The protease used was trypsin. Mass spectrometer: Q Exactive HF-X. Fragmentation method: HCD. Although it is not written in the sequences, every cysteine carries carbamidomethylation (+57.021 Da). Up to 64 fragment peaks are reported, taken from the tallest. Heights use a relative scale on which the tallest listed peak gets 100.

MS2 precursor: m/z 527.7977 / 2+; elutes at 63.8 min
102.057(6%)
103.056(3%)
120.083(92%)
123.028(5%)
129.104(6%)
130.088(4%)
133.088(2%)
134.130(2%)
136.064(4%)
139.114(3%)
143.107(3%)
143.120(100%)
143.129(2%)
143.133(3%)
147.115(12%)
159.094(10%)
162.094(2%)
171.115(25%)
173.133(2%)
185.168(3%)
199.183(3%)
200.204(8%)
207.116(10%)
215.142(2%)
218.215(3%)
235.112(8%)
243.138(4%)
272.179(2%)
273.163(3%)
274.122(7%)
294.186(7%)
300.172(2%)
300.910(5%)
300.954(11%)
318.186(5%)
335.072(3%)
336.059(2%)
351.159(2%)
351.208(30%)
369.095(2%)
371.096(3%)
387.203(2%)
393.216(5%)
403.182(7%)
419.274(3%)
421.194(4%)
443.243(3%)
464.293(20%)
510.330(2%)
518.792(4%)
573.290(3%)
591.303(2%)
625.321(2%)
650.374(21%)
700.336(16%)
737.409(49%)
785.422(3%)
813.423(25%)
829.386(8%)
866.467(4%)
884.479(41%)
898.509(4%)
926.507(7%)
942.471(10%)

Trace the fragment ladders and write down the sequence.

The precursor ion (m/z 527.7977, charge 2+) has a neutral mass of 1053.581 Da.

y series, C-terminal residue first, counted from water plus a proton (19.018):
y1 147.115: +128.097 = K
y2 294.186: +147.071 = F
y3 351.208: +57.022 = G
y4 464.293: +113.085 = L/I
y5 650.374: +186.081 = W
y6 737.409: +87.035 = S
y7 884.479: +147.070 = F
Last y -> MH+ (whole peptide): 170.11 = tentatively A + V, or G + L/I, order unknown

The b ladder begins at 1.007 (a proton) and is read from the N-terminus:
b2 171.115: +170.108 = tentatively A + V, or G + L/I, order unknown
b3 318.186: +147.071 = F
b5 591.303: +273.117 = tentatively C(+57.02) + L/I, or S + W, order unknown

Result: {170.108}FSWLGFK, incomplete where a mass is shown. Mass does not tell L from I, so L stands for either.

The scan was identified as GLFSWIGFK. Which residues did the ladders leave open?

- GL: calculated 170.106, observed 170.108
Total: 1053.565 Da calculated, 1053.581 Da from the precursor.

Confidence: confident, 99%
Ions assigned: [(143.120, "a2"), (120.083, "immonium F"), (737.409, "y6"), (884.479, "y7"), (351.208, "y3"), (171.115, "b2"), (650.374, "y5"), (464.293, "y4"), (147.115, "y1"), (159.094, "immonium W"), (207.116, "int FS-CO"), (235.112, "int FS"), (274.122, "int SW"), (403.182, "int FSW-H2O"), (294.186, "y2"), (129.104, "y1-H2O"), (318.186, "b3"), (130.088, "y1-NH3"), (518.792, "p-H2O++"), (421.194, "int FSW"), (866.467, "y7-H2O"), (573.290, "b5-H2O"), (300.172, "b3-H2O"), (591.303, "b5")]